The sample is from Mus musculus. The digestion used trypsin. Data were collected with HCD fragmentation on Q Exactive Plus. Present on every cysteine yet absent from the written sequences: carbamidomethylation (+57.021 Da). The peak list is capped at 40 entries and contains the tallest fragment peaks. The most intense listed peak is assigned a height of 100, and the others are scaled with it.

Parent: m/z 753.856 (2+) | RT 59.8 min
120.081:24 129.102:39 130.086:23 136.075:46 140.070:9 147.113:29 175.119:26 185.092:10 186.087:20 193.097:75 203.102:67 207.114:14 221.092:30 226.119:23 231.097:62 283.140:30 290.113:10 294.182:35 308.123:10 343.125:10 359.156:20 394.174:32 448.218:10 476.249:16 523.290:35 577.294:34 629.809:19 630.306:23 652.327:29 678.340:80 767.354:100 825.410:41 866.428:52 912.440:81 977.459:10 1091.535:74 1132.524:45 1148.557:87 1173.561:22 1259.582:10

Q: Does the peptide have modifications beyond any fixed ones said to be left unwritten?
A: No reportable modification.

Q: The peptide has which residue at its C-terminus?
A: Residue: lysine (K).

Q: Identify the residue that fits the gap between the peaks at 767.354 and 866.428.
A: The peaks are 99.074 apart, matching valine (V) with residue mass 99.068.

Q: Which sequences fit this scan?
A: TEQGPQVDETQFK [0.99]

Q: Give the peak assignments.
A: 120.08 -> immonium F, 129.10 -> y1-H2O, 130.09 -> y1-NH3, 147.11 -> y1, 186.09 -> QG internal, 203.10 -> a2, 226.12 -> PQ internal, 231.10 -> b2, 283.14 -> QGP internal, 294.18 -> y2, 359.16 -> b3, 523.29 -> y4, 629.81 -> y11-H2O++, 630.31 -> y11-NH3++, 652.33 -> y5, 767.35 -> y6, 866.43 -> y7, 977.46 -> y8-NH3, 1091.54 -> y9, 1148.56 -> y10, 1259.58 -> y11-NH3

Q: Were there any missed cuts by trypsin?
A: No site was missed.

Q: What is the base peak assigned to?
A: m/z 767.354 is due to y6, that is, the last 6 residues (DETQFK), charge 1+.

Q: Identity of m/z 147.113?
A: The peak at m/z 147.113 is y1: the last residue (K), charge 1+.